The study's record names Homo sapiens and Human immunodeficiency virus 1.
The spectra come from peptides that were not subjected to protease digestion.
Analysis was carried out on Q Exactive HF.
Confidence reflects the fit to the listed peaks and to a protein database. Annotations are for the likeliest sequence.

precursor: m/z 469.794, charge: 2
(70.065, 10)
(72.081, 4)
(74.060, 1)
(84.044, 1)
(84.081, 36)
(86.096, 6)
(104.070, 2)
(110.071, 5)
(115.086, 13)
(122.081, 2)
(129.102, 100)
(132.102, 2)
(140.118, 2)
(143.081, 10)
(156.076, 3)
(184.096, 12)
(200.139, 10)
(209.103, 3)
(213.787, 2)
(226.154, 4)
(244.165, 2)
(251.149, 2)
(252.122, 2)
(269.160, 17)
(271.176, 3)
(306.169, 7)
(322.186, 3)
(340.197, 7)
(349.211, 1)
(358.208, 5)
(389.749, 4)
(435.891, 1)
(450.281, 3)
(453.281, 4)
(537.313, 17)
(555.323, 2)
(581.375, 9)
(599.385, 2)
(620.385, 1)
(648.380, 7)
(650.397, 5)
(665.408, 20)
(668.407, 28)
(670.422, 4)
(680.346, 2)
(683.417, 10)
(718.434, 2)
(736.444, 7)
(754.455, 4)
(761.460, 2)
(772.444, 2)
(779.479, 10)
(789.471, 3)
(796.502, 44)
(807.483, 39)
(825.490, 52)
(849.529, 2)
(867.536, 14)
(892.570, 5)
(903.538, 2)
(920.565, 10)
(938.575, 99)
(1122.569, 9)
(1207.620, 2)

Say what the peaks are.
84.081,imm K-NH3
86.096,imm L/I
110.071,imm H
115.086,a2
132.102,y1
143.081,b2
251.149,y2-H2O
269.160,y2
271.176,b3
322.186,y3-H2O
340.197,y3
358.208,b4
389.749,y7-H2O++
450.281,internal KIAH
453.281,y4
581.375,y5
599.385,b6
650.397,y6-H2O
668.407,y6
670.422,b7
779.479,y7-NH3
789.471,b8-H2O
796.502,y7
807.483,b8
849.529,y8-H2O
867.536,y8
938.575,parent

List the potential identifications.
{"AAKSKIAHL": 0.99}